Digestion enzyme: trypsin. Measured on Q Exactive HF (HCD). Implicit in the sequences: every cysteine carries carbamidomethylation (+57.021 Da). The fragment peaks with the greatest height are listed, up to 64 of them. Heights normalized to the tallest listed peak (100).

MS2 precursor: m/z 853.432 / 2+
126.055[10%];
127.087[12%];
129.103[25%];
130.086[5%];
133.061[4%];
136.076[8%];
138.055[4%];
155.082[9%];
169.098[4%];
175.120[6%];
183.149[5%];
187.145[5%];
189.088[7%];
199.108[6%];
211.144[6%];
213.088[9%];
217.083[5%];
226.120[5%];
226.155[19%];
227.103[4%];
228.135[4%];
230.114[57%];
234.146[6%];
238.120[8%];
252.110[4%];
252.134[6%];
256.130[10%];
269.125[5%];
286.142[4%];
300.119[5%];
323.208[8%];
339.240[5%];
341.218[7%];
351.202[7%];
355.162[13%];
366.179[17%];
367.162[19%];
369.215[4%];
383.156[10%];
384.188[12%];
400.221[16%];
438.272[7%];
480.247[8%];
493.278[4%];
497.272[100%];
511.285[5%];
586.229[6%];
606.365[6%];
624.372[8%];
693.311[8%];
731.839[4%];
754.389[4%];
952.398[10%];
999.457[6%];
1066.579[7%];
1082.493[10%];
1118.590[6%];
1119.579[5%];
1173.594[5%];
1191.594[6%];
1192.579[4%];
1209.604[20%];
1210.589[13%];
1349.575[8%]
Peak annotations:
y4: 400.221
y5: 497.272
y11: 1082.493
b2: 211.144
b3: 339.240
b6: 624.372
b12: 1209.604
y2-H2O: 228.135
y3-NH3: 286.142
y5-NH3: 480.247
b6-H2O: 606.365
b12-H2O: 1191.594
b12-NH3: 1192.579
a2: 183.149
int(PPG): 252.134
int(PGN): 269.125
int(PKP): 323.208
int(PPGN): 366.179
int(PKPST): 511.285
int(PPGSSC): 586.229
Candidate sequences:
1. IPKPSTPPGSSCPPGNI (90%)
Modified residues: only the fixed ones | Explained intensity: 39%